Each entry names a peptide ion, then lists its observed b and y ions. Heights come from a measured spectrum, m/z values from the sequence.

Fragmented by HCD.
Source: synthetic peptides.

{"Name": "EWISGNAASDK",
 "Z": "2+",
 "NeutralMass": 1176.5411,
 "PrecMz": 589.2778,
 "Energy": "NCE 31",
 "ions": [[147.113, 14, "y1+"], [262.140, 4, "y2+"], [316.129, 26, "b2+"], [349.172, 9, "y3+"], [420.209, 7, "y4+"], [429.213, 2, "b3+"], [431.717, 4, "y9++"], [491.246, 6, "y5+"], [516.245, 2, "b4+"], [524.757, 2, "y10++"], [605.289, 6, "y6+"], [662.310, 28, "y7+"], [749.342, 100, "y8+"], [862.427, 46, "y9+"]]}

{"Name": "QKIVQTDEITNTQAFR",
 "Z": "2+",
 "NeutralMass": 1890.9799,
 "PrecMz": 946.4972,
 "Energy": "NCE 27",
 "ions": [[175.119, 15, "y1+"], [257.161, 23, "b2+"], [322.187, 6, "y2+"], [370.245, 51, "b3+"], [393.224, 13, "y3+"], [469.313, 25, "b4+"], [521.283, 12, "y4+"], [597.372, 10, "b5+"], [622.331, 10, "y5+"], [736.374, 14, "y6+"], [813.446, 7, "b7+"], [837.421, 50, "y7+"], [882.468, 14, "y15++"], [950.505, 21, "y8+"], [1079.548, 35, "y9+"], [1156.621, 5, "b10+"], [1194.575, 56, "y10+"], [1295.623, 95, "y11+"], [1423.681, 100, "y12+"], [1522.750, 99, "y13+"], [1635.834, 62, "y14+"]]}

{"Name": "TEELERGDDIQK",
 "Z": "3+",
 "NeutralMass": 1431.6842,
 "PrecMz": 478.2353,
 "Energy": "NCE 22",
 "ions": [[147.113, 2, "y1+"], [231.098, 23, "b2+"], [275.171, 1, "y2+"], [360.140, 3, "b3+"], [379.688, 1, "b6++"], [388.255, 2, "y3+"], [416.220, 2, "y7++"], [465.712, 1, "b8++"], [473.224, 1, "b4+"], [480.741, 6, "y8++"], [503.282, 1, "y4+"], [523.225, 1, "b9++"], [537.283, 13, "y9++"], [601.804, 100, "y10++"], [666.326, 22, "y11++"], [675.331, 1, "y6+"], [1158.527, 1, "b10+"]]}

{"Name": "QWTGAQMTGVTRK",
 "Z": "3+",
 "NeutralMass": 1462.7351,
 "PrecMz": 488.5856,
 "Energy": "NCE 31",
 "ions": [[147.113, 22, "y1+"], [280.679, 11, "y5++"], [303.214, 4, "y2+"], [315.145, 5, "b2+"], [331.203, 25, "y6++"], [396.723, 12, "y7++"], [404.262, 25, "y3+"], [416.193, 4, "b3+"], [460.753, 15, "y8++"], [473.214, 2, "b4+"], [496.271, 20, "y9++"], [503.330, 14, "y4+"], [524.782, 62, "y10++"], [544.251, 11, "b5+"], [560.352, 100, "y5+"], [575.306, 85, "y11++"], [661.399, 100, "y6+"], [668.346, 10, "y12++"], [672.310, 10, "b6+"], [792.440, 52, "y7+"], [920.498, 8, "y8+"], [991.535, 2, "y9+"]]}

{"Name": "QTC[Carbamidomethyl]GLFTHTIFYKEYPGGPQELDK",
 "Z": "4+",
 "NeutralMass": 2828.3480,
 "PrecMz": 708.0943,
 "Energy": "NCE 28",
 "ions": [[147.113, 24, "y1+"], [230.114, 18, "b2+"], [262.140, 11, "y2+"], [365.193, 14, "y6++"], [375.224, 5, "y3+"], [470.740, 92, "y9++"], [504.266, 11, "y4+"], [552.272, 19, "y10++"], [595.302, 10, "y15+++"], [632.325, 9, "y5+"], [674.670, 18, "y17+++"], [680.841, 15, "y12++"], [729.378, 21, "y6+"], [757.376, 52, "y19+++"], [786.399, 10, "y7+"], [799.395, 13, "b13++"], [814.078, 73, "y21+++"], [835.907, 44, "y14++"], [843.421, 24, "y8+"], [867.421, 48, "y22+++"], [892.449, 24, "y15++"], [940.473, 100, "y9+"], [942.973, 17, "y16++"], [945.448, 11, "b15++"], [1011.502, 10, "y17++"], [1103.537, 11, "y10+"], [1232.579, 12, "y11+"]]}

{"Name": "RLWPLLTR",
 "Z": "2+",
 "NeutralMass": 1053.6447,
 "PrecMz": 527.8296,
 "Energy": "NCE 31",
 "ions": [[175.119, 100, "y1+"], [270.192, 10, "b2+"], [276.167, 9, "y2+"], [277.166, 92, "b4++"], [333.708, 3, "b5++"], [393.237, 3, "y6++"], [440.774, 4, "b7++"], [456.272, 20, "b3+"], [599.388, 49, "y5+"], [666.409, 42, "b5+"], [779.493, 45, "b6+"], [785.467, 51, "y6+"], [880.540, 44, "b7+"], [898.551, 67, "y7+"]]}

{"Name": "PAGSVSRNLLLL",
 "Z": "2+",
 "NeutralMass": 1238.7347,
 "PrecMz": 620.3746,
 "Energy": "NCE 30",
 "ions": [[132.102, 7, "y1+"], [169.097, 27, "b2+"], [226.119, 11, "b3+"], [245.186, 30, "y2+"], [313.151, 8, "b4+"], [328.180, 1, "b7++"], [358.270, 1, "y3+"], [385.201, 16, "b8++"], [412.219, 3, "b5+"], [441.743, 100, "b9++"], [498.285, 54, "b10++"], [499.251, 1, "b6+"], [554.827, 15, "b11++"], [655.352, 4, "b7+"], [741.498, 2, "y6+"], [769.395, 7, "b8+"], [828.530, 15, "y7+"], [882.479, 30, "b9+"], [927.599, 8, "y8+"], [995.563, 57, "b10+"], [1014.631, 6, "y9+"], [1071.652, 40, "y10+"], [1108.647, 8, "b11+"], [1142.689, 26, "y11+"]]}

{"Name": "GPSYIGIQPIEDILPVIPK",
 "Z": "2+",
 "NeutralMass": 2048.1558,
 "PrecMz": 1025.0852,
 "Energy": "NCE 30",
 "ions": [[147.113, 23, "y1+"], [155.081, 10, "b2+"], [242.114, 20, "b3+"], [244.166, 100, "y2+"], [357.250, 14, "y3+"], [405.177, 30, "b4+"], [518.261, 29, "b5+"], [553.371, 73, "y5+"], [575.282, 24, "b6+"], [666.455, 12, "y6+"], [688.366, 23, "b7+"], [816.425, 36, "b8+"], [1155.604, 42, "b11+"], [1233.745, 61, "y11+"], [1361.804, 24, "y12+"], [1383.715, 22, "b13+"], [1531.909, 40, "y14+"]]}